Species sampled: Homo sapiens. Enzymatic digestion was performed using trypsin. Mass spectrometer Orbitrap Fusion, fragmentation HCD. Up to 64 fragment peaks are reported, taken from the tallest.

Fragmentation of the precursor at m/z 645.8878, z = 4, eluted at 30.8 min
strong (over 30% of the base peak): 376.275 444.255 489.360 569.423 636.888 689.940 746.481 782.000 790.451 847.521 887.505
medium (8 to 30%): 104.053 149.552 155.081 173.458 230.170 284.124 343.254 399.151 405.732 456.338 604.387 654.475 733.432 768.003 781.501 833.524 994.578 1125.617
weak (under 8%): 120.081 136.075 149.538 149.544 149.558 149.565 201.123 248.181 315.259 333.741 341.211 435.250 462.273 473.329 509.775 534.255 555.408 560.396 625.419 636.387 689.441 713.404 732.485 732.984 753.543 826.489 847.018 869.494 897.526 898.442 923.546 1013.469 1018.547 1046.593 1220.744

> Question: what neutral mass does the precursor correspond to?
2579.522 Da, obtained as 4 × (m/z − 1.00728).

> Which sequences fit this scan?
  [TMT6plex]-IILPPEK[TMT6plex]ELAMPGEDLK[TMT6plex] (0.99)

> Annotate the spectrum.
y1 376.28; y2 489.36; y3 604.39; y4 733.43; y5 790.45; y6 887.51; y6++ 444.26; y7 1018.55; y7++ 509.78; b1 343.25; b2 456.34; b3 569.42; b7++ 625.42; b8++ 689.94; b9++ 746.48; b10++ 782.00; b11++ 847.52; b15++ 1046.59; y6-H2O 869.49; y6-H2O++ 435.25; a1 315.26; int PG 155.08; int PGE 284.12; int PGED 399.15; int PEK[TMT6plex]E 713.40; int PEK[TMT6plex]EL 826.49; int PEK[TMT6plex]ELA 897.53; int PPEK[TMT6plex]EL 923.55; immonium M 104.05; tag ion 230.17

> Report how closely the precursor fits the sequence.
Error +0.2 ppm vs. calculated m/z 645.8877.

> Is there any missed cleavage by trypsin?
Total missed: 1 (after K7).

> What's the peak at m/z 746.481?
m/z 746.481 represents b9++, namely the first 9 residues (IILPPEKEL), charge 2+.